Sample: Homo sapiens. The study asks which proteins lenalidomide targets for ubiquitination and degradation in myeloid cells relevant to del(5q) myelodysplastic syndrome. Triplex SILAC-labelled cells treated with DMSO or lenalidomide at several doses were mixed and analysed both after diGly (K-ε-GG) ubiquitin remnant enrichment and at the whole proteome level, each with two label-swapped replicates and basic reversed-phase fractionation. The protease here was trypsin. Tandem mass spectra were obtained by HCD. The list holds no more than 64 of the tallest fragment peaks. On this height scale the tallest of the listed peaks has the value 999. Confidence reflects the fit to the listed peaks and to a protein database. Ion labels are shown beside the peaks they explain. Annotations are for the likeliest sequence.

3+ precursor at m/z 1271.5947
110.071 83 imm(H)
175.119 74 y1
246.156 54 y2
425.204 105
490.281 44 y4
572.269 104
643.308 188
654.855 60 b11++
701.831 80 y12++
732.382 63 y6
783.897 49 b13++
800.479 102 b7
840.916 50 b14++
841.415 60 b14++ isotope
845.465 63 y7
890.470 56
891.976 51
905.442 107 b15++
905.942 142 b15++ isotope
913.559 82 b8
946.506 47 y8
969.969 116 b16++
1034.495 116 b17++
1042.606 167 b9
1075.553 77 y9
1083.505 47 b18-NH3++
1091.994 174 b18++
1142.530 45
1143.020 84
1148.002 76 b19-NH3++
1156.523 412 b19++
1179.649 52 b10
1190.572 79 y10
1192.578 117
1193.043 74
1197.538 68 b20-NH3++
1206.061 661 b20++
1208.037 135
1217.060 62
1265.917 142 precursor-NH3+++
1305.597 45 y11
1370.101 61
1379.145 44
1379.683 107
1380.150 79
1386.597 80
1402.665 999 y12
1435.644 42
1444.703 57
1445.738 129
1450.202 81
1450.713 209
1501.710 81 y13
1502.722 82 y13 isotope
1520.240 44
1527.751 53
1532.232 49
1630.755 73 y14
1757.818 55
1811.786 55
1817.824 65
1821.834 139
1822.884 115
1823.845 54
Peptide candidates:
  RAFLQAILEHEEENEEEDEVPDDETLNQMIAR (prob. 99%)
PTMs: none
Elemental formula: C160H250N44O62S
Share of listed intensity explained: 65%
Protein match: SWI/SNF-related matrix-associated actin-dependent regulator of chromatin subfamily A member 2 (SMARCA2, P51531)
Location: 1214-1245
Species: Homo sapiens
Measured neutral mass: 3811.762 Da
Order taken from the database: R1-I7, N27-Q28, M29-I30